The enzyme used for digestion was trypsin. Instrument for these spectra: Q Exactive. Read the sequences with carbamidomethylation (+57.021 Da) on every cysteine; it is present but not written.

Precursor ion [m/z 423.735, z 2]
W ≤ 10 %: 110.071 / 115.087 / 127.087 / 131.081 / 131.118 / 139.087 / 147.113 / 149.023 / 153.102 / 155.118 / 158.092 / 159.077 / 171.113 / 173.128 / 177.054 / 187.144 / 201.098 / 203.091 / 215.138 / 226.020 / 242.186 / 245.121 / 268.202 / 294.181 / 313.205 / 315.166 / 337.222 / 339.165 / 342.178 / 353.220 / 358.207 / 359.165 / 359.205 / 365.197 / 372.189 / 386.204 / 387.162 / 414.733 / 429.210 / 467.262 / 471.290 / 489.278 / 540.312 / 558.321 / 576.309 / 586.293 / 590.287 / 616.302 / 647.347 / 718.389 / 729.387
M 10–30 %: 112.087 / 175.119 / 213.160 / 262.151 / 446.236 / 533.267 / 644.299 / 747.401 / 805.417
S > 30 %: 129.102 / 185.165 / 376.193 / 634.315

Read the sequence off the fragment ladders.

Precursor m/z 423.735 at 2+ works out to 845.455 Da neutral mass.

y ladder, starting at 19.018 for water plus a proton, read from the C-terminus:
y1 175.119: +156.101 = R
y2 262.151: +87.032 = S
y3 359.205: +97.054 = P
y4 446.236: +87.031 = S
y5 533.267: +87.031 = S
y6 634.315: +101.048 = T
y7 747.401: +113.086 = L/I
From the end of the y ladder to the whole peptide (MH+): 99.06 = V

The peptide comes out as VLTSSPSR, calculated mass 845.461 Da. The mass differences alone cannot distinguish L from I.

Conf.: secure, 99%
Marked peaks:
imm R-NH3: 112.087
y1-NH3+: 158.092
y1+: 175.119
a2+: 185.165
internal LT-CO: 187.144
b2+: 213.160
internal LT: 215.138
y2+: 262.151
y3-NH3+: 342.178
y3+: 359.205
y7-H2O++: 365.197
parent-H2O++: 414.733
y4-NH3+: 429.210
y4+: 446.236
y5+: 533.267
y6-H2O+: 616.302
y6+: 634.315
y7-H2O+: 729.387
y7+: 747.401